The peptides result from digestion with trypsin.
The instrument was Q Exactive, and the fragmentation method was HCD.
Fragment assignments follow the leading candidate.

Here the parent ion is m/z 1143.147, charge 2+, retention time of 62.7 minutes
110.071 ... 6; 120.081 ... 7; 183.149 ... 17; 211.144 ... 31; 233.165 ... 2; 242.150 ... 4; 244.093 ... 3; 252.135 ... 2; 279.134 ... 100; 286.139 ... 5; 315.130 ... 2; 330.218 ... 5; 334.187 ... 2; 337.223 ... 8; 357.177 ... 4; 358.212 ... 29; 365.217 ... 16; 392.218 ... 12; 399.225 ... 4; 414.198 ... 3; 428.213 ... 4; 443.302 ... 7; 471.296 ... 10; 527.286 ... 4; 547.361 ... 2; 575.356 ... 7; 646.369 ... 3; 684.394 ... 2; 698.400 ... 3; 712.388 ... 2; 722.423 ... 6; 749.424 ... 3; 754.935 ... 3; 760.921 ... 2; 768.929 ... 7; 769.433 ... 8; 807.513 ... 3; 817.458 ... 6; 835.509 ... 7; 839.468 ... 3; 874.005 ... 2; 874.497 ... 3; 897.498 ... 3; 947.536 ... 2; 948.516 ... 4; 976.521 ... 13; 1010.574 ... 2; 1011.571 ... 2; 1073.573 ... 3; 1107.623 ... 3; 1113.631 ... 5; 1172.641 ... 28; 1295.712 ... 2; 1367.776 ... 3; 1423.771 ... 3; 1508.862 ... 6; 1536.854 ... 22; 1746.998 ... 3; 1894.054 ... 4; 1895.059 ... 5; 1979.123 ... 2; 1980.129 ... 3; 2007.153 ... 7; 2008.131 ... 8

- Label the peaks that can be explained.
  y2 (279.134) | y3 (392.218) | y6 (749.424) | y10 (1113.631) | b2 (242.150) | b3 (357.177) | b4 (428.213) | b5 (527.286) | b9 (839.468) | b10 (976.521) | b11 (1073.573) | b12 (1172.641) | b15 (1423.771) | b15^2+ (712.388) | b16 (1536.854) | b16^2+ (768.929) | b17^2+ (817.458) | b18 (1746.998) | b18^2+ (874.005) | b19 (1894.054) | b19^2+ (947.536) | b20 (2007.153) | a16 (1508.862) | internal LP-CO (183.149) | internal LP (211.144) | internal QD (244.093) | internal PPG (252.135) | internal DAV (286.139) | internal QDA (315.130) | internal HPV (334.187) | internal PLF (358.212) | internal PPGL (365.217) | internal DAVL (399.225) | internal QDAV (414.198) | internal LPLF (471.296) | internal PPGLPL (575.356) | imm(H) (110.071) | imm(F) (120.081) | b16^2+ 13C (769.433) | b19 13C (1895.059)

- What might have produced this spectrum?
  #1 LQDAVLGAAHPVPPGLPLFLPY, probability 0.90